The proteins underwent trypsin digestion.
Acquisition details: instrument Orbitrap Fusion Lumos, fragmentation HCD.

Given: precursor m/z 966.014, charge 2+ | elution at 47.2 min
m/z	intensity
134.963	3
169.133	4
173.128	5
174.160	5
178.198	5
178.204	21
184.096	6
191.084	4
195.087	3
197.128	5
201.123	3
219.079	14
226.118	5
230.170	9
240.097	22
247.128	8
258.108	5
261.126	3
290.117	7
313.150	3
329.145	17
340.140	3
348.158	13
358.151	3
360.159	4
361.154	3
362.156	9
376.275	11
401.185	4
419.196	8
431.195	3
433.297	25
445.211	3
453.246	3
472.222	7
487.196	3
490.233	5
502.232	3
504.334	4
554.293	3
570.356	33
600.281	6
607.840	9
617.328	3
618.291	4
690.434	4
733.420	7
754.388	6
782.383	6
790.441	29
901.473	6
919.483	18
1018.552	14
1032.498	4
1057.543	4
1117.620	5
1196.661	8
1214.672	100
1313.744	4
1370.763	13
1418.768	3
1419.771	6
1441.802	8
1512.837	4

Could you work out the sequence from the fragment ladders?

Precursor record: m/z 966.014 | charge 2+ | neutral mass 1930.013 Da.

Reading the y ions from the C-terminus, with water plus a proton (19.018) as the start:
y1 376.275: +357.257 = K(+229.16)
y2 433.297: +57.022 = G
y3 570.356: +137.059 = H
y4 733.420: +163.064 = Y
y5 790.441: +57.021 = G
y6 919.483: +129.042 = E
y7 1018.552: +99.069 = V
y8 1117.620: +99.068 = V
y9 1214.672: +97.052 = P
y10 1313.744: +99.072 = V
y11 1370.763: +57.019 = G
y12 1441.802: +71.039 = A
y13 1512.837: +71.035 = A
Between the last y ion and the whole peptide (MH+): 418.18 = an unassigned stretch

From a start of one proton (1.007), the b ions read from the N-terminal end:
b2 201.123: +200.116 = a gap that fits L/I + S, or T + V (order open)
b3 348.158: +147.035 = M(+15.99)
b4 419.196: +71.038 = A
b5 490.233: +71.037 = A
b 618.291: +128.058 = a gap that fits Q, or A + G (order open)

So far the sequence reads <200.116>M[Oxidation]AAAGVPVVEGYHGK[TMT6plex], with masses in place of the unread parts.

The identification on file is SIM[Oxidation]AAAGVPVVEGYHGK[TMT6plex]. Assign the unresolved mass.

200.116 Da is SI, whose residues add up to 200.116.
The peptide's calculated mass is 1930.019 Da.

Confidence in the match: 0.99
Annotation: 169.133 internal-VP-CO, 173.128 a2, 191.084 internal-M[Oxidation]A-CO, 195.087 internal-HG, 197.128 internal-VP, 201.123 b2, 219.079 internal-M[Oxidation]A, 230.170 whole tag, 261.126 internal-IM[Oxidation], 290.117 internal-M[Oxidation]AA, 348.158 b3, 358.151 internal-GYH, 361.154 internal-M[Oxidation]AAA, 376.275 y1, 401.185 b4-H2O, 419.196 b4, 433.297 y2, 472.222 b5-H2O, 487.196 internal-EGYH, 490.233 b5, 554.293 b7-CH4SO, 570.356 y3, 600.281 b7-H2O, 607.840 y9++, 618.291 b7, 733.420 y4, 790.441 y5, 901.473 y6-H2O, 919.483 y6, 1018.552 y7, 1117.620 y8, 1196.661 y9-H2O, 1214.672 y9, 1313.744 y10, 1370.763 y11, 1441.802 y12, 1512.837 y13